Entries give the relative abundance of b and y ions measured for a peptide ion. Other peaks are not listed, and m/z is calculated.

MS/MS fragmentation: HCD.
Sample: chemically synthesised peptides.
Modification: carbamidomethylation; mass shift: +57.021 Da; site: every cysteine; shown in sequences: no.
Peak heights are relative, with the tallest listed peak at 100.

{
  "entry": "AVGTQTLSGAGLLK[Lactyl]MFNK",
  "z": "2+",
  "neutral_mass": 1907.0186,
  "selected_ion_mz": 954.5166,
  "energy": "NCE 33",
  "mz_array": [147.113, 171.113, 228.134, 261.156, 329.182, 408.224, 457.241, 539.265, 558.288, 739.381, 852.465, 965.549, 1022.570, 1093.607, 1150.629, 1237.661, 1350.745, 1451.793, 1579.851],
  "intensity_array": [34, 41, 26, 41, 19, 61, 8, 74, 9, 74, 37, 9, 58, 15, 71, 100, 35, 38, 7],
  "annotation": ["y1", "b2", "b3", "y2", "b4", "y3", "b5", "y4", "b6", "y5", "y6", "y7", "y8", "y9", "y10", "y11", "y12", "y13", "y14"]
}

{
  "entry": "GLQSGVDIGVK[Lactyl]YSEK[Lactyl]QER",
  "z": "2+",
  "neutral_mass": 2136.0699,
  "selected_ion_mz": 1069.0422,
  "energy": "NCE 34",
  "mz_array": [171.113, 175.119, 299.171, 304.162, 386.203, 432.220, 443.225, 542.293, 632.336, 657.320, 753.378, 761.379, 770.404, 827.426, 848.411, 926.494, 1011.474, 1211.590, 1310.659, 1367.680, 1480.764, 1595.791, 1694.859, 1751.881, 1838.913],
  "intensity_array": [13, 15, 12, 6, 5, 8, 5, 5, 15, 4, 1, 8, 1, 2, 26, 1, 40, 51, 17, 100, 28, 42, 7, 9, 8],
  "annotation": ["b2", "y1", "b3", "y2", "b4", "y3", "b5", "b6", "y4", "b7", "b14++", "y5", "b8", "b9", "y6", "b10", "y7", "y8", "y9", "y10", "y11", "y12", "y13", "y14", "y15"]
}

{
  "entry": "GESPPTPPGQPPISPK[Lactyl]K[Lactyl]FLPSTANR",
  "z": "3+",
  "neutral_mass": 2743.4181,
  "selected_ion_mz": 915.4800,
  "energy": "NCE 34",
  "mz_array": [175.119, 187.071, 548.279, 569.257, 645.331, 701.888, 745.404, 758.416, 898.999, 905.484, 948.442, 1088.592, 1105.600, 1342.664, 1402.769, 1489.801, 1796.990],
  "intensity_array": [44, 6, 13, 11, 100, 26, 7, 25, 44, 46, 27, 27, 24, 7, 23, 15, 9],
  "annotation": ["y1", "b2", "y5", "b6", "y6", "y11++", "y12++", "y7", "y15++", "y8", "b10", "y19++", "y9", "b14", "y11", "y12", "y15"]
}

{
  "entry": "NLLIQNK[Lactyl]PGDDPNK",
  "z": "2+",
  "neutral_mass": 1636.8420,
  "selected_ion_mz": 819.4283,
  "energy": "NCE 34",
  "mz_array": [147.113, 228.134, 261.156, 341.218, 358.208, 454.302, 473.235, 588.262, 645.284, 696.404, 742.337, 896.520, 942.453, 1056.496, 1184.554, 1297.638, 1410.722],
  "intensity_array": [6, 55, 8, 81, 52, 4, 14, 3, 5, 2, 100, 4, 17, 19, 13, 24, 7],
  "annotation": ["y1", "b2", "y2", "b3", "y3", "b4", "y4", "y5", "y6", "b6", "y7", "b7", "y8", "y9", "y10", "y11", "y12"]
}

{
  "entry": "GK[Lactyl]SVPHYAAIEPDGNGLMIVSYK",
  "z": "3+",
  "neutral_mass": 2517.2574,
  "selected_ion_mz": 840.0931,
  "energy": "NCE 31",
  "mz_array": [147.113, 199.108, 258.145, 305.184, 310.176, 339.682, 345.177, 397.208, 421.214, 444.245, 456.732, 492.251, 496.277, 548.793, 609.361, 613.314, 647.329, 678.357, 740.401, 803.911, 839.429, 841.420, 853.485, 889.939, 910.507, 912.457, 955.459, 983.495, 1024.550, 1081.571, 1087.551, 1096.579, 1131.067, 1196.598, 1225.621, 1293.651, 1422.693, 1437.701, 1494.722, 1606.815, 1977.974],
  "intensity_array": [75, 4, 47, 4, 23, 4, 28, 80, 11, 13, 17, 52, 50, 5, 29, 7, 100, 16, 49, 4, 53, 83, 11, 2, 33, 12, 3, 94, 8, 43, 8, 69, 2, 32, 69, 87, 7, 5, 3, 2, 2],
  "annotation": ["y1", "y3++", "b2", "y5++", "y2", "b6++", "b3", "y3", "b7++", "b4", "b8++", "b9++", "y4", "b10++", "y5", "b11++", "y12++", "b6", "y6", "y15++", "y16++", "b7", "y7", "b17++", "y8", "b8", "b18++", "b9", "y9", "y10", "y20++", "b10", "y21++", "y11", "b11", "y12", "y13", "b13", "b14", "y15", "y18"]
}

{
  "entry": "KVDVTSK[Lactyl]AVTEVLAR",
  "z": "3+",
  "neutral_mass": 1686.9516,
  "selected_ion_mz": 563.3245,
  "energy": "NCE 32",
  "mz_array": [175.119, 228.171, 246.156, 272.160, 294.179, 343.198, 344.703, 359.240, 394.237, 415.735, 442.266, 451.253, 458.309, 500.787, 529.814, 543.314, 551.311, 573.330, 587.351, 615.832, 630.346, 665.367, 688.399, 757.427, 780.436, 787.467, 830.462, 858.504, 901.499, 1000.567, 1058.620, 1101.615, 1145.652, 1230.658],
  "intensity_array": [28, 3, 16, 5, 1, 4, 1, 21, 2, 7, 7, 8, 38, 1, 1, 6, 7, 1, 28, 1, 16, 1, 100, 1, 1, 34, 18, 26, 26, 9, 1, 1, 1, 1],
  "annotation": ["y1", "b2", "y2", "b5++", "y5++", "b3", "y6++", "y3", "y7++", "b7++", "b4", "b8++", "y4", "b9++", "y9++", "b5", "b10++", "y10++", "y5", "b11++", "b6", "b12++", "y6", "b14++", "y14++", "y7", "b7", "y8", "b8", "b9", "y9", "b10", "y10", "b11"]
}

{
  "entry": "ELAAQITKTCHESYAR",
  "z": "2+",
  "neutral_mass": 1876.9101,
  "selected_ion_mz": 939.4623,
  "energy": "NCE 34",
  "mz_array": [175.119, 243.134, 246.156, 314.171, 385.208, 513.267, 626.351, 727.398],
  "intensity_array": [98, 29, 28, 83, 100, 70, 76, 67],
  "annotation": ["y1", "b2", "y2", "b3", "b4", "b5", "b6", "b7"]
}

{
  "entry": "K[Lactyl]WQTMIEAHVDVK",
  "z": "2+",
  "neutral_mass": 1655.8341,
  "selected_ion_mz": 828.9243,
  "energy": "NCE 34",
  "mz_array": [147.113, 246.181, 361.208, 387.203, 460.277, 515.261, 597.336, 616.309, 668.373, 747.349, 797.415, 910.499, 1041.540, 1142.587, 1270.646],
  "intensity_array": [42, 43, 35, 100, 45, 48, 48, 24, 36, 10, 37, 33, 34, 80, 42],
  "annotation": ["y1", "y2", "y3", "b2", "y4", "b3", "y5", "b4", "y6", "b5", "y7", "y8", "y9", "y10", "y11"]
}

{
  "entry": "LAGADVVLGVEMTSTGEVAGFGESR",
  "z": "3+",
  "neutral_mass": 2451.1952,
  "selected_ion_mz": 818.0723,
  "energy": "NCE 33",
  "mz_array": [175.119, 185.128, 298.145, 448.215, 527.282, 595.283, 652.305, 723.342, 822.410, 951.453, 1155.608, 1196.554],
  "intensity_array": [100, 27, 12, 23, 13, 13, 47, 53, 24, 17, 42, 16],
  "annotation": ["y1", "b2", "y5++", "y4", "b6", "y5", "y6", "y7", "y8", "y9", "b12", "y12"]
}

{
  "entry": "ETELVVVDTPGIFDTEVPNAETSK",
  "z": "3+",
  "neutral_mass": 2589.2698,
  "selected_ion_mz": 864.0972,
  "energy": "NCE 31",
  "mz_array": [147.113, 231.098, 234.145, 335.193, 360.140, 373.688, 423.222, 464.235, 473.224, 535.272, 538.267, 572.293, 649.315, 671.361, 746.368, 754.367, 770.429, 802.894, 845.436, 853.418, 885.456, 960.465, 974.479, 986.504, 1059.534, 1075.527, 1190.554, 1337.622, 1507.728, 1604.780],
  "intensity_array": [16, 16, 5, 7, 15, 10, 2, 9, 26, 4, 1, 19, 7, 26, 100, 3, 9, 7, 26, 1, 6, 2, 10, 2, 1, 16, 6, 12, 1, 2],
  "annotation": ["y1", "b2", "y2", "y3", "b3", "y7++", "y8++", "y4", "b4", "y5", "y10++", "b5", "y6", "b6", "y7", "y14++", "b7", "y15++", "y8", "y16++", "b8", "y18++", "y9", "b9", "y20++", "y10", "y11", "y12", "y14", "y15"]
}

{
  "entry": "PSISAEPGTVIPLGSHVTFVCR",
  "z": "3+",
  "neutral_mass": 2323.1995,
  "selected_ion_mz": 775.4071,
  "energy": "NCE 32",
  "mz_array": [175.119, 185.092, 291.147, 298.176, 335.150, 385.208, 434.218, 456.245, 459.734, 503.250, 531.761, 581.286, 585.288, 588.303, 636.830, 682.334, 682.341, 693.372, 742.906, 772.409, 781.403, 821.944, 840.410, 870.467, 872.467, 918.461, 934.988, 939.478, 946.002, 970.507, 1005.493, 1014.023, 1052.562, 1062.515, 1070.565, 1114.081, 1149.615, 1175.599, 1272.652, 1385.736, 1406.753, 1484.804, 1585.852, 1739.926],
  "intensity_array": [32, 51, 1, 16, 8, 24, 8, 11, 1, 4, 1, 10, 28, 1, 43, 23, 23, 8, 1, 1, 10, 1, 6, 35, 5, 5, 5, 7, 2, 6, 7, 1, 5, 14, 1, 1, 1, 8, 100, 12, 2, 2, 1, 3],
  "annotation": ["y1", "b2", "y4++", "b3", "y2", "b4", "y3", "b5", "y7++", "y8++", "y9++", "y4", "b6", "y10++", "y11++", "y5", "b7", "y12++", "y13++", "b16++", "y6", "b17++", "b9", "y16++", "b18++", "y7", "y17++", "b10", "b19++", "y18++", "y8", "y19++", "b11", "y9", "y20++", "y21++", "b12", "y10", "y11", "y12", "b15", "y13", "y14", "y16"]
}